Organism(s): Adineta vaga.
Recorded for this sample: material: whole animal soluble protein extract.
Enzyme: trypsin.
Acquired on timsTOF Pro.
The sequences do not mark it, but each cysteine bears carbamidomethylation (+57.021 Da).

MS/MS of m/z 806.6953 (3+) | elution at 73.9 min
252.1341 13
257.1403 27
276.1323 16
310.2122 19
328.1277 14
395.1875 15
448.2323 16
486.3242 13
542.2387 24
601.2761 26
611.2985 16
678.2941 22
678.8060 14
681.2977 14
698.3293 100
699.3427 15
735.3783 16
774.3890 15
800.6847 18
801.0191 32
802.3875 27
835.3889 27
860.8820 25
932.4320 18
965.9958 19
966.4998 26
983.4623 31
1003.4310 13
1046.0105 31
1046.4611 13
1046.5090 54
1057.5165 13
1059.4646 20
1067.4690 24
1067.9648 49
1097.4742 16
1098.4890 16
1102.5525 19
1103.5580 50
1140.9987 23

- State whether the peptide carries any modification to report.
  No, none to report.

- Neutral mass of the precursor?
  It is 2417.064 Da, since (m/z − 1.00728) × 3 gives that value.

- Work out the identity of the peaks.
  448.2323: y(3) +CLR
611.2985: y(4) +Y
698.3293: y(5) +S
835.3889: y(6) +H
1097.4742: y(8) +DF
1003.4310: y(15)²⁺
1067.4690: y(16)²⁺ +Q
1140.9987: y(17)²⁺ +F
542.2387: b(4)
802.3875: b(6) +FI
1046.4611: b(8) +ED
860.8820: b(13)²⁺
681.2977: y(5)-NH3
678.2941: y(10)-NH3²⁺
395.1875: b(3)-H2O
257.1403: a(2)
774.3890: a(6)
800.6847: prec-H2O³⁺
801.0191: prec-NH3³⁺
276.1323: int(FQ)
1067.9648: y(16)²⁺ iso1

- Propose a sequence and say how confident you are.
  {"HFQEFIEDQFDFHSYCLR": "99%"}

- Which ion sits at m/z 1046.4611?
  That peak, m/z 1046.4611, is b(8): the first 8 residues (HFQEFIED), charge 1+.

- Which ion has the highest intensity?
  Identity of m/z 698.3293: y(5) - the last 5 residues (SYCLR), charge 1+.

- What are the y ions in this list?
  y3, y4, y5, y6, y8, y15, y16 and y17.